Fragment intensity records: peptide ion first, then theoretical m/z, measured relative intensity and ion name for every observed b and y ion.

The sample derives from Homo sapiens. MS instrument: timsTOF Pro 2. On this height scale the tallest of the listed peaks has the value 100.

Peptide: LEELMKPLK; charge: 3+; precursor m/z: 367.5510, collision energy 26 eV
260.197 / 51 "y2+"
357.250 / 56 "y3+"
365.238 / 19 "y6++"
372.177 / 100 "b3+"
429.760 / 38 "y7++"
485.261 / 27 "b4+"
485.345 / 32 "y4+"
494.281 / 28 "y8++"
616.385 / 47 "y5+"
729.469 / 18 "y6+"
841.449 / 35 "b7+"
858.512 / 30 "y7+"
954.533 / 43 "b8+"

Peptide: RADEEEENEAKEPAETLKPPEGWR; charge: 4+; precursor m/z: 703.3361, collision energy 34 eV
487.197 / 39 "b8++"
547.262 / 46 "y4+"
644.315 / 75 "y5+"
730.300 / 51 "b6+"
741.368 / 99 "y6+"
859.343 / 69 "b7+"
869.463 / 40 "y7+"
914.895 / 100 "b16++"
973.386 / 69 "b8+"

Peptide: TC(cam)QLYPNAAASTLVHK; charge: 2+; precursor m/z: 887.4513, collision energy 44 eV
284.172 / 86 "y2+"
390.144 / 100 "b3+"
503.228 / 86 "b4+"
666.292 / 65 "b5+"
684.404 / 56 "y6+"
755.441 / 43 "y7+"
826.478 / 36 "y8+"
1108.611 / 35 "y11+"
1271.674 / 32 "y12+"

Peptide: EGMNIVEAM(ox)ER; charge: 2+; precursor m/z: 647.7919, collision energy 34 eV
304.162 / 8 "y2+"
318.112 / 5 "b3+"
432.155 / 22 "b4+"
451.197 / 6 "y3+"
522.234 / 16 "y4+"
545.239 / 18 "b5+"
644.307 / 5 "b6+"
651.277 / 57 "y5+"
750.345 / 100 "y6+"
773.350 / 5 "b7+"
844.387 / 3 "b8+"
863.429 / 13 "y7+"
977.472 / 7 "y8+"
1108.513 / 3 "y9+"
1165.534 / 1 "y10+"

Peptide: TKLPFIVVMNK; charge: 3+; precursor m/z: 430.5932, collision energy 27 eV
261.156 / 51 "y2+"
392.196 / 100 "y3+"
440.287 / 44 "b4+"
474.273 / 71 "y8++"
491.265 / 14 "y4+"
587.355 / 42 "b5+"
590.333 / 52 "y5+"
700.439 / 40 "b6+"
703.417 / 55 "y6+"
799.508 / 37 "b7+"
947.538 / 42 "y8+"

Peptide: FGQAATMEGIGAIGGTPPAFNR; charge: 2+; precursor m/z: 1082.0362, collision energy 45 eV
289.162 / 11 "y2+"
333.156 / 17 "b3+"
404.193 / 11 "b4+"
436.230 / 26 "y3+"
475.230 / 30 "b5+"
507.267 / 4 "y4+"
576.278 / 18 "b6+"
604.320 / 14 "y5+"
701.373 / 100 "y6+"
707.318 / 13 "b7+"
802.421 / 23 "y7+"
836.361 / 20 "b8+"
859.442 / 23 "y8+"
893.382 / 11 "b9+"
916.464 / 50 "y9+"
1006.466 / 31 "b10+"
1029.548 / 17 "y10+"
1063.488 / 12 "b11+"
1100.585 / 7 "y11+"
1134.525 / 9 "b12+"
1157.606 / 20 "y12+"
1247.609 / 13 "b13+"
1270.690 / 5 "y13+"
1304.630 / 4 "b14+"
1327.712 / 11 "y14+"
1361.652 / 7 "b15+"
1456.754 / 7 "y15+"
1462.699 / 7 "b16+"
1559.752 / 2 "b17+"
1587.795 / 3 "y16+"
1688.843 / 6 "y17+"

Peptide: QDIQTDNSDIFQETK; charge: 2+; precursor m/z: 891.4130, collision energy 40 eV
244.093 / 98 "b2+"
357.177 / 69 "b3+"
377.203 / 62 "y3+"
485.235 / 70 "b4+"
505.262 / 87 "y4+"
586.283 / 100 "b5+"
652.330 / 73 "y5+"
701.310 / 43 "b6+"
765.414 / 53 "y6+"
815.353 / 32 "b7+"
880.441 / 55 "y7+"
902.385 / 29 "b8+"
967.473 / 27 "y8+"
1017.412 / 61 "b9+"
1081.516 / 38 "y9+"
1130.496 / 70 "b10+"
1196.543 / 42 "y10+"
1297.591 / 65 "y11+"
1405.623 / 60 "b12+"

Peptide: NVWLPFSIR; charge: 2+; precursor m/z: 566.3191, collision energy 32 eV
400.198 / 62 "b3+"
610.335 / 36 "b5+"
619.356 / 97 "y5+"
732.440 / 100 "y6+"
918.520 / 29 "y7+"

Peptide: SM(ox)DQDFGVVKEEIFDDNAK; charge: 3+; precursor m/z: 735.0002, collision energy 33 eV
235.075 / 66 "b2+"
350.102 / 40 "b3+"
447.220 / 47 "y4+"
562.247 / 100 "y5+"
562.258 / 39 "b10++"
593.187 / 44 "b5+"
604.793 / 21 "y10++"
654.328 / 22 "y11++"
691.301 / 60 "b12++"
709.315 / 56 "y6+"
732.372 / 51 "y13++"
740.256 / 53 "b6+"
805.907 / 52 "y14++"
822.399 / 36 "y7+"
863.420 / 51 "y15++"
896.345 / 44 "b8+"
927.449 / 63 "y16++"
936.404 / 44 "b16++"
951.442 / 48 "y8+"
984.963 / 44 "y17++"
1080.484 / 20 "y9+"
1208.579 / 29 "y10+"

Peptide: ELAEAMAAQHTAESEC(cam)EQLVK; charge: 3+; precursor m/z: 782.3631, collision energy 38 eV
314.171 / 54 "b3+"
645.291 / 60 "b6+"
715.833 / 100 "y12++"
776.397 / 61 "y6+"
785.346 / 27 "b15++"
787.365 / 33 "b8+"
850.899 / 76 "y15++"
916.419 / 58 "y16++"
951.938 / 67 "y17++"
1016.459 / 92 "y18++"
1051.978 / 84 "y19++"
1052.483 / 71 "b10+"
1192.551 / 73 "y10+"
1224.568 / 23 "b12+"

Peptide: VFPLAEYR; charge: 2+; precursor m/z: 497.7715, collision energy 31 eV
247.144 / 13 "b2+"
338.182 / 16 "y2+"
467.225 / 15 "y3+"
538.262 / 59 "y4+"
651.346 / 62 "y5+"
748.399 / 100 "y6+"
895.467 / 8 "y7+"

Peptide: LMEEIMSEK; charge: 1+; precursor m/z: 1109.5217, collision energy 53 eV
245.132 / 100 "b2+"
494.228 / 58 "y4+"
503.217 / 87 "b4+"
607.312 / 99 "y5+"
616.301 / 64 "b5+"
736.355 / 71 "y6+"
747.342 / 56 "b6+"
834.374 / 53 "b7+"
865.397 / 79 "y7+"

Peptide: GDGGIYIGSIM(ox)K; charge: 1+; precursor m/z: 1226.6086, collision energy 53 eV
551.286 / 63 "y5+"
664.370 / 98 "y6+"
676.330 / 100 "b7+"
820.384 / 99 "b9+"
933.468 / 98 "b10+"
1054.560 / 45 "y10+"